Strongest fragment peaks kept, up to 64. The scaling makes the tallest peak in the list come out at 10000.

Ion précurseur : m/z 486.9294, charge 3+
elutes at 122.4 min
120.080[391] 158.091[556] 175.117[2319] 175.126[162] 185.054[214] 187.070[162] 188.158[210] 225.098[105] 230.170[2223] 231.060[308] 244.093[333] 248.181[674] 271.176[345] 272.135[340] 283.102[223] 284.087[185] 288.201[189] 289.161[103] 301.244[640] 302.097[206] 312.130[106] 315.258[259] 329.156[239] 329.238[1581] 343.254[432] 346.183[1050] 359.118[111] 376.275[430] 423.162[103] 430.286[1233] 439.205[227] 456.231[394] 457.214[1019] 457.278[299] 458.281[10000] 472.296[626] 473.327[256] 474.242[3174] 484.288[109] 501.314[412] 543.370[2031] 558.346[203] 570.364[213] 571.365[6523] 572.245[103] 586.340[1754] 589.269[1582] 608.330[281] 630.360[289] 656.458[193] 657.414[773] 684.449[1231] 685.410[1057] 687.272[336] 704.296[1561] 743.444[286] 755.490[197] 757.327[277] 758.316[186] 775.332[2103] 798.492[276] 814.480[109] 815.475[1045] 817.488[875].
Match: (tmt)-VEIIAN(deam)DQGNR [50%] or (tmt)-VEILAN(deam)DQGNR [50%]
Measured neutral mass: 1457.766 Da
Fragment annotation under the best match: 175.117: y1; 289.161: y2; 346.183: y3; 474.242: y4; 589.269: y5; 704.296: y6; 775.332: y7; 329.238: b1; 458.281: b2; 571.365: b3; 684.449: b4; 755.490: b5; 158.091: y1-NH3; 272.135: y2-NH3; 329.156: y3-NH3; 456.231: y4-H2O; 457.214: y4-NH3; 572.245: y5-NH3; 687.272: y6-NH3; 757.327: y7-H2O; 301.244: a1; 430.286: a2; 543.370: a3; 656.458: a4; 187.070: int. AN(deam); 231.060: int. N(deam)D; 244.093: int. DQ; 302.097: int. AN(deam)D; 359.118: int. N(deam)DQ; 230.170: intact tag

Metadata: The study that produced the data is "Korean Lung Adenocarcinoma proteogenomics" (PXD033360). The specimen is from Homo sapiens. Proteins were subjected to digestion with trypsin. MS2 spectra: HCD, acquired on Q Exactive.